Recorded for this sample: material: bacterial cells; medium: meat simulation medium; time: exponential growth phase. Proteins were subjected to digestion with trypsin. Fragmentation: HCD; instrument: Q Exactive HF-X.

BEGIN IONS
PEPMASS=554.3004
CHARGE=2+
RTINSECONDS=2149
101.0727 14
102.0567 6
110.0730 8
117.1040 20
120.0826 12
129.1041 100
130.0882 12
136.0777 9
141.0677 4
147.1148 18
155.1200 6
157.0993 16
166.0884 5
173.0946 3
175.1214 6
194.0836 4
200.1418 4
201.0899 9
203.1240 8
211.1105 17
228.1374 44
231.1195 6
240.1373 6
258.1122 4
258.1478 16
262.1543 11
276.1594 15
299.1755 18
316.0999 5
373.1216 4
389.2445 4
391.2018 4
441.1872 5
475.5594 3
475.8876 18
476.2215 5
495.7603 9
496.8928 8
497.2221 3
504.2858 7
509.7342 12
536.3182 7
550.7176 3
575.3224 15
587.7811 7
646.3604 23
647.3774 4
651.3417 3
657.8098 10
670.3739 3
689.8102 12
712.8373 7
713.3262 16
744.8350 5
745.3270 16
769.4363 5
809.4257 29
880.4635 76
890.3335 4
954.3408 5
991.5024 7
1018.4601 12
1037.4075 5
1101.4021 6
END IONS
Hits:
1) VQAYAAIESR - 99%
Modified residues: none; Elemental formula: C48H78N14O16; Calculated monoisotopic mass: 1106.5720 Da; Precursor error: +12.8 ppm; Bond coverage: 8 of 9; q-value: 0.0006; Observed mass: 1106.586 Da; Order not fixed by the main ion series: V1-Q2
Marked peaks:
immonium Q	101.0727
immonium E	102.0567
immonium Y	136.0777
y(1)	175.1214
a(2)	200.1418
b(2)-NH3	211.1105
b(2)	228.1374
y(2)	262.1543
b(3)	299.1755
y(3)	391.2018
y(9)-H2O^2	495.7603
y(4)	504.2858
y(5)	575.3224
y(6)	646.3604
y(7)	809.4257
y(8)	880.4635
y(9)-NH3	991.5024
Looks chimeric with: GVQGM(ox)GVHDDDFIEK, 3+, precursor 554.93. Ions: y(1) 147.1148, b(2) 157.0993, y(2) 276.1594, y(3) 389.2445, y(4) 536.3182, y(5) 651.3417, y(8) 1018.4601